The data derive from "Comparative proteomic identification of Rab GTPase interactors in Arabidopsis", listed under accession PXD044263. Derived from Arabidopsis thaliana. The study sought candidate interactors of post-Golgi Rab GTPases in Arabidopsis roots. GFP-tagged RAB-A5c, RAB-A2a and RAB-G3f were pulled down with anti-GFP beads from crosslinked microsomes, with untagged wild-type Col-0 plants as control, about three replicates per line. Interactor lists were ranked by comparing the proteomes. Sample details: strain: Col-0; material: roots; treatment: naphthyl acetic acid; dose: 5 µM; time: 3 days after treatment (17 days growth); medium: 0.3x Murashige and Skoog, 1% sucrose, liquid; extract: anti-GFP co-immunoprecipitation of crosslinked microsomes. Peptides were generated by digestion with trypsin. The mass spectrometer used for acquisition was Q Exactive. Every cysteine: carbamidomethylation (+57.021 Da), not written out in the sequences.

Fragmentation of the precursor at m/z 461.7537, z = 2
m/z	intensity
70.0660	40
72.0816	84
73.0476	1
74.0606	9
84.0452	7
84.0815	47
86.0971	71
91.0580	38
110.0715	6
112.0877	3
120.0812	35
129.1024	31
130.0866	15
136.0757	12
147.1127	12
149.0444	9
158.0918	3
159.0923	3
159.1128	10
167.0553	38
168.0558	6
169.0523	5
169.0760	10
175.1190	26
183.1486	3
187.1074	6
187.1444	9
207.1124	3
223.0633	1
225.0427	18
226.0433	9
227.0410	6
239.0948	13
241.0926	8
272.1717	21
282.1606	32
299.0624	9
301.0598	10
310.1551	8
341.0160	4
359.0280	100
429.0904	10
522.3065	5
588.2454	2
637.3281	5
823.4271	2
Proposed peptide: VSVDIFSR
Match probability: 98%
Also possible: none in contention
PTMs: none; Elemental formula: C41H67N11O13; Error: +0.9 ppm; Intensity explained: 31%
Labelled peaks: 72.0816: Imm-V; 86.0971: Imm-L/I; 112.0877: Imm-R-NH3; 120.0812: Imm-F; 158.0918: y1-NH3; 159.1128: a2; 175.1190: y1; 187.1074: b2; 522.3065: y4; 637.3281: y5; 823.4271: y7